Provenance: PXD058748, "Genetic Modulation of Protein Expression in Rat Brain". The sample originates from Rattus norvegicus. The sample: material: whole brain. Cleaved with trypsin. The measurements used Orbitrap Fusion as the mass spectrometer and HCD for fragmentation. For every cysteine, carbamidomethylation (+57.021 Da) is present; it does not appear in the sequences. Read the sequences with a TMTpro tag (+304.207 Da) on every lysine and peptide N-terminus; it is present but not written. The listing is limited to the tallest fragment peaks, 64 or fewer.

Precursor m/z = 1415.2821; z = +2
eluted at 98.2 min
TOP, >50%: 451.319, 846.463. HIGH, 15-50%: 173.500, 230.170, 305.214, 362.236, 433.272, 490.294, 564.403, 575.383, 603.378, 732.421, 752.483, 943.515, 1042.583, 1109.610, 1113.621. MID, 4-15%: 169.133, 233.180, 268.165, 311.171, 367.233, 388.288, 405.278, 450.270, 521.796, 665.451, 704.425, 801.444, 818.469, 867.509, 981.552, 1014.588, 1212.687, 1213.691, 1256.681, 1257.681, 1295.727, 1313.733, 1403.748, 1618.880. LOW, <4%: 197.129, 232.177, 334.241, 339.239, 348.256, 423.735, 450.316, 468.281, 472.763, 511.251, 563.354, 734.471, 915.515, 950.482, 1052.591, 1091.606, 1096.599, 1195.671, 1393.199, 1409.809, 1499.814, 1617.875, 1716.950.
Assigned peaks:
mz,ion
451.319,y1 +K
564.403,y2 +L
665.451,y3 +T
752.483,y4 +S
867.509,y5 +D
981.552,y6 +N
1052.591,y7 +A
1109.610,y8 +G
1256.681,y9 +F
1403.748,y10 +F
1617.875,y12 +TI
1716.950,y13 +V
362.236,b1 +G
433.272,b2 +A
490.294,b3 +G
603.378,b4 +L
732.421,b5 +E
846.463,b6 +N
943.515,b7 +P
1042.583,b8 +V
1113.621,b9 +A
1212.687,b10 +V
1313.733,b11 +T
734.471,y4-H2O
1091.606,y8-H2O
1499.814,y11-NH3
1096.599,b9-NH3
1195.671,b10-NH3
1295.727,b11-H2O
334.241,a1
405.278,a2
575.383,a4
704.425,a5
818.469,a6
915.515,a7
1014.588,a8
169.133,internal PV-CO
197.129,internal PV
268.165,internal PVA
311.171,internal NPV
367.233,internal PVAV
468.281,internal PVAVT
305.214,tag ion
1213.691,b10 iso1
1257.681,y9 iso1
1618.880,y12 iso1
Likeliest peptide: GAGLENPVAVTIFFGANDSTLK
Estimated confidence: high
Could also be: none
Modified residues: only the fixed ones
Chemical formula: C116[13C]14H207N27[15N]4O38
Intensity explained: 85%
Organism: Rattus norvegicus
Stretches of unproven order: none